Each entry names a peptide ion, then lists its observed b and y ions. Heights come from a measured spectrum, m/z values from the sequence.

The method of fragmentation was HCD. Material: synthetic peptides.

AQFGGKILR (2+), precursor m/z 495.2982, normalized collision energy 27
175.1190/7(y1) 200.1030/67(b2) 288.2030/4(y2) 322.2161/3(y6++) 347.1714/7(b3)
395.7503/64(y7++) 401.2871/6(y3) 459.7796/17(y8++) 529.3820/2(y4) 586.4035/9(y5)
643.4250/50(y6) 702.3933/1(b7) 790.4934/100(y7) 815.4774/2(b8)

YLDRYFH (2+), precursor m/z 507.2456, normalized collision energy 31
156.0768/100(y1) 277.1547/6(b2) 303.1452/8(y2) 311.6584/8(y4++) 369.1719/3(y5++)
392.1816/2(b3) 425.7140/17(y6++) 466.2085/3(y3) 548.2827/12(b4) 622.3096/8(y4)
711.3461/13(b5) 737.3365/44(y5) 850.4206/25(y6) 858.4145/48(b6)

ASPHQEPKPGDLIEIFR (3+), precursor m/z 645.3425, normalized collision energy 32
159.0764/18(b2) 175.1190/21(y1) 256.1292/1(b3) 322.1874/11(y2) 393.1881/14(b4)
435.2714/25(y3) 438.2221/3(b8++) 486.7485/1(b9++) 515.2593/3(b10++) 521.2466/13(b5)
530.2953/100(y9++) 564.3140/62(y4) 572.7727/6(b11++) 594.3428/10(y10++) 629.3148/4(b12++)
642.8691/32(y11++) 650.2892/38(b6) 677.3981/48(y5) 707.3904/6(y12++) 747.3420/3(b7)
750.3781/4(b14++) 771.4197/35(y13++) 790.4822/32(y6) 839.9492/32(y14++) 875.4370/6(b8)
888.4756/27(y15++) 905.5091/15(y7) 962.5306/34(y8) 1059.5834/87(y9) 1187.6783/1(y10)
1284.7311/15(y11) 1413.7737/3(y12)

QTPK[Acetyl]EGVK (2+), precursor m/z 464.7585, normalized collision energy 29
147.1128/32(y1) 230.1135/15(b2) 303.2027/18(y3) 350.2054/100(y6++) 400.7292/2(y7++)
432.2453/20(y4) 602.3508/10(y5) 699.4036/95(y6) 800.4512/10(y7)

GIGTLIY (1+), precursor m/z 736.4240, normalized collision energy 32
171.1128/26(b2) 182.0812/4(y1) 228.1343/15(b3) 295.1652/25(y2) 329.1819/100(b4)
442.2660/56(b5) 555.3501/12(b6)

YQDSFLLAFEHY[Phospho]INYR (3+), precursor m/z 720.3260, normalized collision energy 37
175.1190/34(y1) 292.1292/40(b2) 338.1823/17(y2) 407.1561/8(b3) 452.2252/24(y3)
473.2025/54(y6++) 565.3093/38(y4) 611.2581/52(y8++) 646.7766/65(y9++) 703.3187/63(y10++)
759.8607/30(y11++) 808.3389/56(y5) 833.3949/11(y12++) 876.9109/11(y13++) 934.4244/15(y14++)
945.3978/100(y6) 1074.4404/26(y7) 1221.5089/90(y8) 1292.5460/91(y9) 1405.6300/42(y10)
1518.7141/7(y11)

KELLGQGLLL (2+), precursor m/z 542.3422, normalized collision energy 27
132.1019/31(y1) 245.1860/50(y2) 258.1448/3(b2) 363.7109/12(b7++) 371.2289/7(b3)
415.2915/2(y4) 420.2529/15(b8++) 476.7949/5(b9++) 484.3130/13(b4) 541.3344/2(b5)
600.3715/6(y6) 669.3930/8(b6) 713.4556/3(y7) 726.4145/31(b7) 839.4985/100(b8)
952.5826/43(b9)

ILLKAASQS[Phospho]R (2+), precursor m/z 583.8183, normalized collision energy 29
175.1190/10(y1) 227.1754/100(b2) 340.2595/21(b3) 342.1173/3(y2) 414.1922/9(y7++)
468.3544/11(b4) 470.7342/21(y8++) 527.2762/10(y9++) 539.3915/22(b5) 557.2079/9(y4)
610.4286/12(b6) 628.2451/17(y5) 699.2822/48(y6) 827.3771/23(y7) 940.4612/21(y8)

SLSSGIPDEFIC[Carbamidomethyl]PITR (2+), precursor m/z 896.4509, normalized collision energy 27
201.1234/3(b2) 288.1554/2(b3) 432.2089/8(b5) 486.3035/7(y4) 545.2930/8(b6)
624.3081/12(y10++) 646.3341/7(y5) 680.8501/1(y11++) 759.4182/3(y6) 906.4866/4(y7)
1035.5292/5(y8) 1150.5562/2(y9) 1247.6089/100(y10) 1360.6930/2(y11) 1417.7144/3(y12)
1504.7465/1(y13) 1591.7784/1(y14)

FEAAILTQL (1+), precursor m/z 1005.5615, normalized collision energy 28
260.1605/20(y2) 277.1183/16(b2) 348.1554/45(b3) 361.2082/18(y3) 419.1925/96(b4)
474.2922/15(y4) 532.2766/100(b5) 587.3763/7(y5) 645.3607/29(b6) 658.4134/1(y6)
729.4505/1(y7) 746.4083/14(b7) 874.4669/7(b8)